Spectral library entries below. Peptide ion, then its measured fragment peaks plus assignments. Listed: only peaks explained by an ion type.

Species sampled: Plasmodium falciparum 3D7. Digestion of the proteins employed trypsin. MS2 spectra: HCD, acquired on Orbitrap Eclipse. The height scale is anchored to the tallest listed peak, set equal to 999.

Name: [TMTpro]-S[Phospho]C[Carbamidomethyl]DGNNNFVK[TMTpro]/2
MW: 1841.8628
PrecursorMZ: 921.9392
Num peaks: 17
305.2145 306 cleaved tag
451.3203 999 y1
534.2673 66 b2-H3PO4
550.3899 325 y2
649.2939 272 b3-H3PO4
697.4561 134 y3
706.3151 64 b4-H3PO4
747.2705 94 b3
811.4969 120 y4
820.3600 80 b5-H3PO4
872.9524 453 prec-H3PO4²⁺
925.5499 53 y5
934.3989 59 b6-H3PO4
1048.4452 160 b7-H3PO4
1096.6073 254 y7
1195.5117 165 b8-H3PO4
1294.5864 100 b9-H3PO4
Confidence: confident, 99%

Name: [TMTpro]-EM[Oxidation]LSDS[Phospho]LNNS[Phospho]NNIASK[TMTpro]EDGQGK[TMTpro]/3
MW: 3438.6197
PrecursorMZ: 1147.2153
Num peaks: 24
305.2144 739 cleaved tag
406.2632 308 a1
434.2577 999 b1
451.3208 520 y1
508.3424 529 y2
517.2959 261 b2-CH4SO
581.2927 242 b2
630.3796 213 b3-CH4SO
636.4020 104 y3
693.4227 877 y4
694.3813 92 b3
717.4113 195 b4-CH4SO
781.4122 71 b4
791.4308 77 y5-NH3
808.4510 172 y5
832.4377 329 b5-CH4SO
896.4383 205 b5
919.4808 163 y6-H2O
920.4728 101 y6-NH3
937.4939 126 y6
965.4579 160 b6-H3PO4
1078.5394 86 b7-H3PO4
1456.8333 80 y8
1457.8379 101 y8 13C
Confidence: probable, 90%
Not ruled out: [TMTpro]-EM[Oxidation]LSDS[Phospho]LNNSNNIAS[Phospho]K[TMTpro]EDGQGK[TMTpro] - unlikely, 5%